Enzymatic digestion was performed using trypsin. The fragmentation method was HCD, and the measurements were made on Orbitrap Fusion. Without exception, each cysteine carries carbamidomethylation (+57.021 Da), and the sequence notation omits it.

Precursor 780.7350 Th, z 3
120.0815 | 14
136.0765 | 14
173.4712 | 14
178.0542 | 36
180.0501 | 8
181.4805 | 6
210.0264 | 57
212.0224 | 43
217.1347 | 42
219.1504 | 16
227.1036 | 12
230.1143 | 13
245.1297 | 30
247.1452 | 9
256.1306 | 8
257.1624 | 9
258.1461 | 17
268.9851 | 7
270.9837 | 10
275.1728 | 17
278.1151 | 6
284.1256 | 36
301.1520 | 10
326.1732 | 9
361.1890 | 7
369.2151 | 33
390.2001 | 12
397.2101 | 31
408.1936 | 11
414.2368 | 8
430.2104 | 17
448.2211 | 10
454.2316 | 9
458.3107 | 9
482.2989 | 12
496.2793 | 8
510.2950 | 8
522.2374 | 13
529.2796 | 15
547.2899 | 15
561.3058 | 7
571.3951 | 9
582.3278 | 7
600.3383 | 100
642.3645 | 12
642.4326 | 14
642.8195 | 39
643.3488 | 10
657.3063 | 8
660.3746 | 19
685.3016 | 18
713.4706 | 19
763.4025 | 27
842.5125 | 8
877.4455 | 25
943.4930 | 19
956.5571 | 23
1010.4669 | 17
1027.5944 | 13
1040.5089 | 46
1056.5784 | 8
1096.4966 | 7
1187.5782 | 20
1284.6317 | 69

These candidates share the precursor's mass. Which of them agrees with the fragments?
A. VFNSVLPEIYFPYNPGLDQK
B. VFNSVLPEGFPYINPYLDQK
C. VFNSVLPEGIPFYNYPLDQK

C fits best.

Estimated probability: 99%
Labelled peaks:
120.0815  imm(F)
136.0765  imm(Y)
217.1347  int. PF-CO
219.1504  a2+
227.1036  int. PE
245.1297  int. PF
247.1452  b2+
257.1624  y2-H2O+
258.1461  y2-NH3+
275.1728  y2+
278.1151  int. YN
284.1256  int. PEG
301.1520  int. NSV
326.1732  int. PLD
361.1890  b3+
390.2001  y3+
397.2101  int. LPEG
408.1936  int. PFY
414.2368  int. NSVL
430.2104  b4-H2O+
448.2211  b4+
454.2316  int. PLDQ
522.2374  int. PFYN
529.2796  b5-H2O+
547.2899  b5+
582.3278  y5-H2O+
600.3383  y5+
642.3645  b6-H2O+
642.8195  y10++
643.3488  b6-NH3+
660.3746  b6+
685.3016  int. PFYNY
763.4025  y6+
877.4455  y7+
943.4930  b9+
1040.5089  y8+
1056.5784  b10+
1187.5782  y9+
1284.6317  y10+